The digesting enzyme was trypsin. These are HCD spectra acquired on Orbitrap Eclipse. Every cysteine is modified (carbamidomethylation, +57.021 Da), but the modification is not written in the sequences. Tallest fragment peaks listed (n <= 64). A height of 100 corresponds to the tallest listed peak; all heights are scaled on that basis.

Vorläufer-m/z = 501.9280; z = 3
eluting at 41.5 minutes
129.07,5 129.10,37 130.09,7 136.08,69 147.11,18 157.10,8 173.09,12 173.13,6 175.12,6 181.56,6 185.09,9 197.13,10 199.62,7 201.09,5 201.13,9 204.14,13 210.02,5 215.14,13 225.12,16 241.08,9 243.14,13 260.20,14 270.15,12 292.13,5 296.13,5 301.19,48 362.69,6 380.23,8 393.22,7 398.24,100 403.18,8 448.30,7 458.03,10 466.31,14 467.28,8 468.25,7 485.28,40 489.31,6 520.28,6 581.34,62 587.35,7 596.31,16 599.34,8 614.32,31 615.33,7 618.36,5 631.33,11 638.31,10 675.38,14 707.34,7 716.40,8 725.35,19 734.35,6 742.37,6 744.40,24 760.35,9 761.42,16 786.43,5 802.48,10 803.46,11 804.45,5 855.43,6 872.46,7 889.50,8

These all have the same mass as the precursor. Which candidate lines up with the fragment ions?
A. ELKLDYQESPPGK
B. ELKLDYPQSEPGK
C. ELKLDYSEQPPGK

The answer is A. Matched b and y ions by option: 11 for A, 7 for B and 9 for C.

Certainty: confident
Fragment ions:
398.24  y4
136.08  Y immonium
581.34  b5-18
301.19  y3
485.28  y5
129.10  y1-18
614.32  y6
744.40  b6-18
725.35  y7-17
147.11  y1
225.12  b2-18
596.31  y6-18
466.31  b4-18
215.14  a2
243.14  b2
204.14  y2
631.33  y11^2+
185.09  int SP
599.34  b5
157.10  int SP-28
380.23  y4-18
467.28  b4-17
199.62  y4^2+
130.09  y1-17
872.46  b7-18
468.25  y5-17
520.28  int KLDY
742.37  y7
362.69  y7-18^2+
292.13  int YQ